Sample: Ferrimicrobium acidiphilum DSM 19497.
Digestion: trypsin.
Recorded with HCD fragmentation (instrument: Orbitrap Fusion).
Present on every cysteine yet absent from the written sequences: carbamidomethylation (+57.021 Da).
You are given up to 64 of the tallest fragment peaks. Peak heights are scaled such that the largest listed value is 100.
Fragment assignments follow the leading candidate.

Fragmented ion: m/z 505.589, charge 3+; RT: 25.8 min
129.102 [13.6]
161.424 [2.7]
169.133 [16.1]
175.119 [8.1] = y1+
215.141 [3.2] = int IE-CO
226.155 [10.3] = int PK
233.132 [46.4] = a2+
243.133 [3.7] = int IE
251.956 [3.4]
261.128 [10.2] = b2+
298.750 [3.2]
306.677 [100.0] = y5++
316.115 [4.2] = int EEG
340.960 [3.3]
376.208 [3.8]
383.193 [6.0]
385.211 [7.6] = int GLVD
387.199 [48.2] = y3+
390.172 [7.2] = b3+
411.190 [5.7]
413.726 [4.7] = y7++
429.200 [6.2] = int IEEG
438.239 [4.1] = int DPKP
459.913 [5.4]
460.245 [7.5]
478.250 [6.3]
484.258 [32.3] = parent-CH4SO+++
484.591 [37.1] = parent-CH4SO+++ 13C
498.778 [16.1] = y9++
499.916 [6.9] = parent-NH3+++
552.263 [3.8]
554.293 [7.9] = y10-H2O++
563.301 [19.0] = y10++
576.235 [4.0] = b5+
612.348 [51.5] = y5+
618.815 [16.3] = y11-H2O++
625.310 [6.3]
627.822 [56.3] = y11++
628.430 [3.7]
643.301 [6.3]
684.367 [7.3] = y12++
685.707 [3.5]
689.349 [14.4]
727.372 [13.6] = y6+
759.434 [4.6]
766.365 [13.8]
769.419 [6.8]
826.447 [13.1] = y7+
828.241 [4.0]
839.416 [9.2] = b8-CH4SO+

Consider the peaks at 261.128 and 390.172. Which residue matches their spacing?
It works out to 129.044, which fits glutamate (E) (residue mass 129.043).

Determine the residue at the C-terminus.
Arginine [R].

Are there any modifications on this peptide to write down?
Yes. Reportable: oxidation on M1.

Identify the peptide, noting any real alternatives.
M[Oxidation]IEEGLVDPKPDR (0.99)

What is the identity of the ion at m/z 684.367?
At m/z 684.367 the ion is y12++, which denotes the last 12 residues (IEEGLVDPKPDR), charge 2+.